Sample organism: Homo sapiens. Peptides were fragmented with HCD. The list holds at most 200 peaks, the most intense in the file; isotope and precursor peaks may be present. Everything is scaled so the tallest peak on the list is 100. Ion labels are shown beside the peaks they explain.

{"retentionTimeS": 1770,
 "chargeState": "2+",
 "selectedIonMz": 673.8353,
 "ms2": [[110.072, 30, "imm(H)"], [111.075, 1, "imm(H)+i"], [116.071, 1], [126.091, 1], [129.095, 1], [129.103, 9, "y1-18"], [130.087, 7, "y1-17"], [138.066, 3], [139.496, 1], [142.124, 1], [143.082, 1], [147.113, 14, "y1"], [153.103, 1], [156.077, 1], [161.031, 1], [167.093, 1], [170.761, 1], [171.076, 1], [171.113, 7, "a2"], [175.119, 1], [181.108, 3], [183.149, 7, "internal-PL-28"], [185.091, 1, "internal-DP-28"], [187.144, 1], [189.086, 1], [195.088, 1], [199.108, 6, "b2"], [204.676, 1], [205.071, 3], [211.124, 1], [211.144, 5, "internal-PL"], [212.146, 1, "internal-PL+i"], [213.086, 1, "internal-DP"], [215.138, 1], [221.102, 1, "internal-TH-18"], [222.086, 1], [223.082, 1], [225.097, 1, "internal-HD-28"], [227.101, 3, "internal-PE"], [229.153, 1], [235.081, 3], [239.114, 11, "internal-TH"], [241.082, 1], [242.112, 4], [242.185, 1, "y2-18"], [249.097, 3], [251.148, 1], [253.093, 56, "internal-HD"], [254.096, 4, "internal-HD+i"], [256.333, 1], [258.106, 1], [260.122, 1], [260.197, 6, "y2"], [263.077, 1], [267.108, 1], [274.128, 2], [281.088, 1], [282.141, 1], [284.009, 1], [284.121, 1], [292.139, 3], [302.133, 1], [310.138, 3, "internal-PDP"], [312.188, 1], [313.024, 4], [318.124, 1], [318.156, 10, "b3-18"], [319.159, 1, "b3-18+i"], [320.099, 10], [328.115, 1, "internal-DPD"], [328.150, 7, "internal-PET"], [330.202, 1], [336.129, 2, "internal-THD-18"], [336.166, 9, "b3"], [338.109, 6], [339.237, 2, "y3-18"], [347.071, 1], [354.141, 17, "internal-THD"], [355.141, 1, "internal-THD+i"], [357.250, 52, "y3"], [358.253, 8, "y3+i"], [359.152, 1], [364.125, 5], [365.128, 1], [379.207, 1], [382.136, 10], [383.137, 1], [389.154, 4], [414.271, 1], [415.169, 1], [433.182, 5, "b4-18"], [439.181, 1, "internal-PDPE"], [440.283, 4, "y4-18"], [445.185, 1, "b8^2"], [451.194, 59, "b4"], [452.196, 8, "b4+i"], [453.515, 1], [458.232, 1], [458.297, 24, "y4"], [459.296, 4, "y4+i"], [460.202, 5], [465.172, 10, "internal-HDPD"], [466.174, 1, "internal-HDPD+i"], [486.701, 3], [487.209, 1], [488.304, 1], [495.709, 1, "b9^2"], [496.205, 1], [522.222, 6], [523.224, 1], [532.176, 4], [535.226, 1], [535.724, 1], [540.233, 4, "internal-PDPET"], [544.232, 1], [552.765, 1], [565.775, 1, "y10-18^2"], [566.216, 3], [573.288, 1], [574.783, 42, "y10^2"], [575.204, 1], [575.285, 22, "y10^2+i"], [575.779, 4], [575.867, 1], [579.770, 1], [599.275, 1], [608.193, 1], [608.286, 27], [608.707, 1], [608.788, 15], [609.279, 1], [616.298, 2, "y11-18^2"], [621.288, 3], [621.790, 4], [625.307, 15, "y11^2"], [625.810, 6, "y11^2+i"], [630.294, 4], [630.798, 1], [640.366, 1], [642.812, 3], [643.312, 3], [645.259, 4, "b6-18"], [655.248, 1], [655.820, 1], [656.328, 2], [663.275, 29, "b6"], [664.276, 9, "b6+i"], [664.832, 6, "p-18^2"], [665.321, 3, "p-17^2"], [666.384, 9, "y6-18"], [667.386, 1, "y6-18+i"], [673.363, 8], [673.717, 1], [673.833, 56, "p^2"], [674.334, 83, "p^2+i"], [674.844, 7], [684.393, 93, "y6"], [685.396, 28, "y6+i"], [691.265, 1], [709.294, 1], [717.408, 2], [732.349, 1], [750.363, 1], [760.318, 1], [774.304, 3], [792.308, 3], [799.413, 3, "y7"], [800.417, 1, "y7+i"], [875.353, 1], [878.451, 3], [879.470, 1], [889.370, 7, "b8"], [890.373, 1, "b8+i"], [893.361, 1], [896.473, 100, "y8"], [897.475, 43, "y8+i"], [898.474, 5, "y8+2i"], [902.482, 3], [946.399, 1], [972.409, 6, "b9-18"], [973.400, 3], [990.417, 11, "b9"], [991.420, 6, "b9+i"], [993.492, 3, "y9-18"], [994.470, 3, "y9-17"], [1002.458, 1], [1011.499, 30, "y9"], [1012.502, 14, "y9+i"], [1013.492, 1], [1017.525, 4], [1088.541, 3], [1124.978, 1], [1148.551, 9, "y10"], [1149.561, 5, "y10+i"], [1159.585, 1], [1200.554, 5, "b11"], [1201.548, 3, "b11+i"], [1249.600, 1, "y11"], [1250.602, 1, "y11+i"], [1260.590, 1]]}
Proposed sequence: PTHDPDPETPLK [very strong]
Modifications: none
Elemental formula: C59H91N15O21
Theoretical neutral mass: 1345.6514 Da
Explained intensity: 81%
Backbone bonds with an ion: 10 of 11
Organism: Homo sapiens
Neutral mass: 1345.656 Da
Order not shown by the fragments: P7-E8